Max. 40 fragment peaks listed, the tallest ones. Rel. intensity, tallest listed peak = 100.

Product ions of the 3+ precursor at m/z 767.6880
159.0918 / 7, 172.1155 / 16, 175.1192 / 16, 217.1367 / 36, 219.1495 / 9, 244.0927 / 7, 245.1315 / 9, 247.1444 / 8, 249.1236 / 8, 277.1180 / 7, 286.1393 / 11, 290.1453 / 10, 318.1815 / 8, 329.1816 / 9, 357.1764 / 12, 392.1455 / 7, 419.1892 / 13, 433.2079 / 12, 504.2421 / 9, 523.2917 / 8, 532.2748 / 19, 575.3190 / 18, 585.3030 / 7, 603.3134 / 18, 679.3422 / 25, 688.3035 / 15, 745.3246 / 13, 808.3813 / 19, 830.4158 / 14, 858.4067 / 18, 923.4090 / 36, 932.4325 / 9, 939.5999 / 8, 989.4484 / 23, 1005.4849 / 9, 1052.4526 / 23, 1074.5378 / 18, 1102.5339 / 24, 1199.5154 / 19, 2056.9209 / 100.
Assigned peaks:
175.1192,y1 +R
290.1453,y2 +D
419.1892,y3 +E
532.2748,y4 +I
679.3422,y5 +F
808.3813,y6 +E
923.4090,y7 +D
1052.4526,y8 +E
1199.5154,y9 +F
2056.9209,y17
245.1315,b2 +ML
932.4325,b8
989.4484,b9 +G
1102.5339,b10 +I
217.1367,a2
1074.5378,a10
249.1236,internal FE-28
277.1180,internal FE
286.1393,internal DGI
318.1815,internal GIF
392.1455,internal FED
433.2079,internal DGIF
688.3035,internal PFRGDD
Candidate peptides:
* MLPFRGDDGIFEDEFIEDR (confident, 99%)
PTMs: none; Error: +0.1 ppm; Cleavages seen: 12 of 18; Protein: Sorting nexin-3 (NEMVEDRAFT_v1g244464, A7SD93); Protein positions: 106-124; Neutral mass: 2300.042 Da; Residues whose order the peaks leave open: M1-L2, P3-D8

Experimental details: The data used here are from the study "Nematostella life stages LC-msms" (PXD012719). Species sampled: Nematostella vectensis. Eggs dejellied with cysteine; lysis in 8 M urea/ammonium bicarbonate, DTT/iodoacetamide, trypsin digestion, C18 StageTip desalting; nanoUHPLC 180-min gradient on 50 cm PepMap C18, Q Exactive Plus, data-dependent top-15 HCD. The enzyme used for digestion was trypsin. These are deconvoluted peaks, so an ion of higher charge, the precursor included, can appear at its 1+ m/z.